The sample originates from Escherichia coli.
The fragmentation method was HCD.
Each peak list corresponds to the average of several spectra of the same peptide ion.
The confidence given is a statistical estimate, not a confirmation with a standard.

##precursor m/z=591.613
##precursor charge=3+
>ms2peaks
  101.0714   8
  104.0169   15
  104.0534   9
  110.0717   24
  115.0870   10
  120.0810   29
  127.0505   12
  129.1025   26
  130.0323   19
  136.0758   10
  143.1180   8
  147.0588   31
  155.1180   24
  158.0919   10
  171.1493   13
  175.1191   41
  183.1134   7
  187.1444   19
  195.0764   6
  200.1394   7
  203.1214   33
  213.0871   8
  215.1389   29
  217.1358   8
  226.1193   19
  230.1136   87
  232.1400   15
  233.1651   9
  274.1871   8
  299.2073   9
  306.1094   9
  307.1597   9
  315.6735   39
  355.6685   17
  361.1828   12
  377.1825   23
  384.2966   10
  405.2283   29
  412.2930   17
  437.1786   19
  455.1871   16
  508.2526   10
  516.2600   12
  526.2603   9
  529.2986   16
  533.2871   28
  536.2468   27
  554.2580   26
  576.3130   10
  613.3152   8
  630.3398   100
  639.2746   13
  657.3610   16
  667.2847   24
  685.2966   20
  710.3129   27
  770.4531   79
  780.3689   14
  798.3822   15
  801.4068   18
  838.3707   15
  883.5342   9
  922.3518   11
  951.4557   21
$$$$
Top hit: ETSHVMLC[Propionamide]GNPQMVR (0.99)
Modified residues: propionamide on C8
Share of listed intensity explained: 42%
Source protein: Flavodoxin/ferredoxin--NADP reductase (fpr, P28861)
Protein's organism: Escherichia coli
Stretches of unproven order: E1-H4, G9-N10
Identified fragments:
mz,ion
630.3398,y5
175.1191,y1
315.6735,y5^2
405.2283,y3
533.2871,y4
536.2468,b5-H2O
554.2580,b5
667.2847,b6-H2O
110.0717,imm. H
685.2966,b6
437.1786,b4-H2O
226.1193,internal-PQ
801.4068,y7
455.1871,b4
798.3822,b7
780.3689,b7-H2O
516.2600,y4-NH3
158.0919,y1-NH3
526.2603,a5
104.0534,imm. M
307.1597,y5-NH3^2
213.0871,b2-H2O
613.3152,y5-NH3
274.1871,y2
101.0714,imm. Q